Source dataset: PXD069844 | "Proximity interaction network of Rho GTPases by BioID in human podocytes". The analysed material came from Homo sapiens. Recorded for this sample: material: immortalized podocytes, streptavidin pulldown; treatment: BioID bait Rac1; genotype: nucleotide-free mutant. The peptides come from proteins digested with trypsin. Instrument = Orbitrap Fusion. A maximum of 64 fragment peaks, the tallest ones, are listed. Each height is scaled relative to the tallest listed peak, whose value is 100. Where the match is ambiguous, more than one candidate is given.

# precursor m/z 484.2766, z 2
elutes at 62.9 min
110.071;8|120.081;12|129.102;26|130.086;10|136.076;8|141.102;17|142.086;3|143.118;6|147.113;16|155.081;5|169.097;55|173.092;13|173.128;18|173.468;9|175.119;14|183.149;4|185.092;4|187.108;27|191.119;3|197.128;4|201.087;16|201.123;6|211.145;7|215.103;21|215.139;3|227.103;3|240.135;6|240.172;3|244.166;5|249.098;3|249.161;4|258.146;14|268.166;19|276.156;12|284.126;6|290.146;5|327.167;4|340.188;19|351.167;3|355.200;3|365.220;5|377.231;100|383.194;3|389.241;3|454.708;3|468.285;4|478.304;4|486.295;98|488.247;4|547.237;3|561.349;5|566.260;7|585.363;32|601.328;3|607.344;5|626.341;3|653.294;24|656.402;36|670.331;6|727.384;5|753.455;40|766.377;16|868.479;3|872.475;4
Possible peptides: {"VDPAVPLEK": 0.99}
PTMs: none; Molecular formula: C44H74N10O14; Calculated monoisotopic mass: 966.5386 Da; Precursor error: +0.1 ppm; Matched intensity: 71%; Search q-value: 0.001; Protein match: SH2 domain-containing adapter protein B (SHB, Q15464); Organism: Homo sapiens; Neutral mass: 966.539 Da; Order not fixed by the main ion series: none
Peak labels:
- y7++, 377.23
- y4+, 486.30
- internal PA, 169.10
- y7+, 753.46
- y6+, 656.40
- y5+, 585.36
- a2+, 187.11
- y1-H2O+, 129.10
- b2+, 215.10
- internal PAV, 268.17
- internal PLE, 340.19
- internal PA-CO, 141.10
- y1+, 147.11
- y2-H2O+, 258.15
- y2+, 276.16
- y1-NH3+, 130.09
- internal PL, 211.15
- internal DPA, 284.13
- internal PAVPLE, 607.34
- internal PAVP, 365.22
- y4-H2O+, 468.29
- internal PL-CO, 183.15
- internal PAVPL, 478.30
- internal VP, 197.13
- a4+, 355.20
- y8+, 868.48
- y3+, 389.24
- b4+, 383.19